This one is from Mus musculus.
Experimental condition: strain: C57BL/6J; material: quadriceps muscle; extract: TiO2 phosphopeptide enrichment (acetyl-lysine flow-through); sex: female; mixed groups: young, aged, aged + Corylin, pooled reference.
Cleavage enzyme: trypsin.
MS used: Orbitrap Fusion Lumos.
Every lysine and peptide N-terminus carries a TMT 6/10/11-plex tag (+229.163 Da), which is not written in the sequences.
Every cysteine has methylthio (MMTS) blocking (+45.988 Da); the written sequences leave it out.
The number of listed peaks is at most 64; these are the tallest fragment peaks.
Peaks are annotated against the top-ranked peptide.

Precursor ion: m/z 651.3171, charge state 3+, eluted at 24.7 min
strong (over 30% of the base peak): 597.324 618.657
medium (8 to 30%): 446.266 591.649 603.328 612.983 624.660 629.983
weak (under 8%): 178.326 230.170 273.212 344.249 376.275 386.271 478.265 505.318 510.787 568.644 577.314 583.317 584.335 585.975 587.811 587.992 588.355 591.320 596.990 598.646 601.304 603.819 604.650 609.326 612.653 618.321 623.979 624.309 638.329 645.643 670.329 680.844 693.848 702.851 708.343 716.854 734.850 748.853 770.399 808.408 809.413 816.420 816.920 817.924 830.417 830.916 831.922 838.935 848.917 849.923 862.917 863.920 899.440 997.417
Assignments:
618.657 → precursor-H3PO4(3+)
629.983 → precursor-CH4SO(3+)
446.266 → y5-CH4SO(2+)
230.170 → cleaved tag
478.265 → y5(2+)
899.440 → b6-H3PO4
584.335 → b3-H3PO4
376.275 → y1
588.355 → y3-CH4SO
386.271 → b1
505.318 → y2
734.850 → y10-H3PO4(2+)
770.399 → b5-H3PO4
645.643 → precursor-NH3(3+)
997.417 → b6
670.329 → y9-H3PO4(2+)
Call: RES[Phospho]GEEFRM[Oxidation]EK (0.99)
Theoretical neutral mass: 1950.9276 Da; Error: +0.9 ppm; Share of listed intensity explained: 30%; Taxon: Mus musculus; Observed mass: 1950.929 Da; Order not fixed by the main ion series: E2-E6, F7-M9